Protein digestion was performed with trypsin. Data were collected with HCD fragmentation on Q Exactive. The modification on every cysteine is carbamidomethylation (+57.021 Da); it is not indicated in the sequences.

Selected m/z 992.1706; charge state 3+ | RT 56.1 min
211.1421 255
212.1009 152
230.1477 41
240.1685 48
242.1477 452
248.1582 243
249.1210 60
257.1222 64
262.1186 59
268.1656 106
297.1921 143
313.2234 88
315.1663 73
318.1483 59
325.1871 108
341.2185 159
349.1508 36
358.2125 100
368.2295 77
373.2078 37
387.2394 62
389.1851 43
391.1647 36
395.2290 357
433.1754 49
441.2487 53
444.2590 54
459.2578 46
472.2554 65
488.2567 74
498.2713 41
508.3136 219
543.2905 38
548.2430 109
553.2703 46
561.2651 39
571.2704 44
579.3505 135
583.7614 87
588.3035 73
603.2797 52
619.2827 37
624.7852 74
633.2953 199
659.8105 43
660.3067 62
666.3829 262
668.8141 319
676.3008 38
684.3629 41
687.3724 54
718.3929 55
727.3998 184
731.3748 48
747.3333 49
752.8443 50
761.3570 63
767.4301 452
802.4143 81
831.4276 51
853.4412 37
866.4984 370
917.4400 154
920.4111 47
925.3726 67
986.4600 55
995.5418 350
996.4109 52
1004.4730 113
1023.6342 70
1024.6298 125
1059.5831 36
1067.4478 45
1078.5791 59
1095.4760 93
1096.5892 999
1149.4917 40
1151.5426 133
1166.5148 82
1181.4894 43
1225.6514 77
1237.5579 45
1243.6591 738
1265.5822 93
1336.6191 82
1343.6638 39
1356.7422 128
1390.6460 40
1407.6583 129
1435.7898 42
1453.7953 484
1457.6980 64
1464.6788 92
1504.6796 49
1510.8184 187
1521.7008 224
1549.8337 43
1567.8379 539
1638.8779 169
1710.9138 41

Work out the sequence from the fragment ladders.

With a charge of 3+, the precursor at m/z 992.1706 amounts to 2973.490 Da as a neutral molecule.

y series, C-terminal end first, starting from the mass of water plus a proton (19.018):
y2 248.1582: +229.1404 = tentatively K + T, order unknown
y3 395.2290: +147.0708 = F
y4 508.3136: +113.0846 = L/I
y5 579.3505: +71.0369 = A
y6 666.3829: +87.0324 = S
y7 767.4301: +101.0472 = T
y8 866.4984: +99.0683 = V
y9 995.5418: +129.0434 = E
y10 1096.5892: +101.0474 = T
y11 1243.6591: +147.0699 = F
y12 1356.7422: +113.0831 = L/I
y13 1453.7953: +97.0531 = P
y14 1510.8184: +57.0231 = G
y15 1567.8379: +57.0195 = G
y16 1638.8779: +71.0400 = A
Last y -> MH+ (whole peptide): 1335.62 = an unread stretch

The b series is read from the N-terminus and starts from a proton (1.007):
b 242.1477: +241.1404 = tentatively L/I + Q, order unknown
b 341.2185: +99.0708 = V
b 488.2567: +147.0382 = M(+15.99)
b 603.2797: +115.0230 = D
b 731.3748: +128.0951 = K
b 802.4143: +71.0395 = A
b 917.4400: +115.0257 = D
b 1004.4730: +87.0330 = S
b 1151.5426: +147.0696 = F
b 1265.5822: +114.0396 = N
b 1336.6191: +71.0369 = A
b 1407.6583: +71.0392 = A
b 1464.6788: +57.0205 = G
b 1521.7008: +57.0220 = G

Combined: [241.1404 Da]VM[Oxidation]DKADSFNAAGGPLFTEVTSALF[229.1404 Da]. These steps give only the mass of each gap. Any L could be I.

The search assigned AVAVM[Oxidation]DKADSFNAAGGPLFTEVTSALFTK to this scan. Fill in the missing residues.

AVA accounts for the 241.1404 gap (calc. 241.143).
TK accounts for the 229.1404 gap (calc. 229.143).
Its calculated mass is 2973.479 Da, and the precursor gives 2973.490.

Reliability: 99%
Assigned peaks:
248.16  y2
395.23  y3
508.31  y4
579.35  y5
666.38  y6
767.43  y7
866.50  y8
995.54  y9
498.27  y9^2+
1096.59  y10
1243.66  y11
1356.74  y12
1453.80  y13
727.40  y13^2+
1510.82  y14
1567.84  y15
1638.88  y16
242.15  b3
341.22  b4
488.26  b5
603.28  b6
731.37  b7
802.41  b8
917.44  b9
1004.47  b10
1151.54  b11
1265.58  b12
633.30  b12^2+
1336.62  b13
668.81  b13^2+
1407.66  b14
1464.68  b15
1521.70  b16
761.36  b16^2+
230.15  y2-H2O
1078.58  y10-H2O
1225.65  y11-H2O
1435.79  y13-H2O
718.39  y13-H2O^2+
1549.83  y15-H2O
853.44  b9-CH4SO
986.46  b10-H2O
624.79  b12-NH3^2+
659.81  b13-H2O^2+
660.31  b13-NH3^2+
1343.66  b14-CH4SO
1457.70  b16-CH4SO
1504.68  b16-NH3
752.84  b16-NH3^2+
313.22  a4
211.14  int. PL
212.10  int. GGP
249.12  int. FT
257.12  int. NAA
262.12  int. FN
268.17  int. GPL
315.17  int. DKA
318.15  int. AVM[Oxidation]
325.19  int. GGPL
349.15  int. SFN
358.21  int. PLF
373.21  int. TSAL
391.16  int. M[Oxidation]DK
433.18  int. AVM[Oxidation]D
459.26  int. PLFT
588.30  int. PLFTE
687.37  int. PLFTEV